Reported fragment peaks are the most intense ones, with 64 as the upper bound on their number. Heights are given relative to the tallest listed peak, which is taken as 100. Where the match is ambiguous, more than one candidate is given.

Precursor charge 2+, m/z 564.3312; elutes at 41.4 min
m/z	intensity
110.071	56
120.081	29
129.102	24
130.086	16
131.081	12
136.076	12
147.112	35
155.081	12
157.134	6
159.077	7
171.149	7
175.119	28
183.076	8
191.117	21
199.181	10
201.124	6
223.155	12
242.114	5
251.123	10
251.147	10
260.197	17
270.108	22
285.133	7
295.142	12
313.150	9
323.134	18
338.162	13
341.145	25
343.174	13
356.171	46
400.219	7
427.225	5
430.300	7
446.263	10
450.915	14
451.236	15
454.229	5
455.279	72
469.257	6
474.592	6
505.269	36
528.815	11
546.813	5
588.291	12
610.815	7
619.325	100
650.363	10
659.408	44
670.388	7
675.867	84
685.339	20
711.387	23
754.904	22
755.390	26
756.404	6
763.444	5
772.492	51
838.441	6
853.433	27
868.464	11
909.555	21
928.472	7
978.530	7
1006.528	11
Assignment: AFHITQGLLK [very high, 99%]
Chemical formula: C53H86N14O13; Theoretical neutral mass: 1126.6499 Da; Share of listed intensity explained: 43%; Backbone bonds with an ion: 8 of 9; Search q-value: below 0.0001
Ions assigned: 110.071 is immonium H; 120.081 is immonium F; 129.102 is y1-H2O; 130.086 is y1-NH3; 147.112 is y1; 191.117 is a2; 260.197 is y2; 285.133 is int FH; 338.162 is b3-H2O; 356.171 is b3; 400.219 is int ITQG; 430.300 is y4; 455.279 is y8^2+; 469.257 is b4; 528.815 is y9^2+; 659.408 is y6; 755.390 is b7; 772.492 is y7; 868.464 is b8; 909.555 is y8

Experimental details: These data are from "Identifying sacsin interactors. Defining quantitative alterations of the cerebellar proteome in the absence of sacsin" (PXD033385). The study covers Homo sapiens and Mus musculus. The proteins had been digested by trypsin. These are HCD spectra.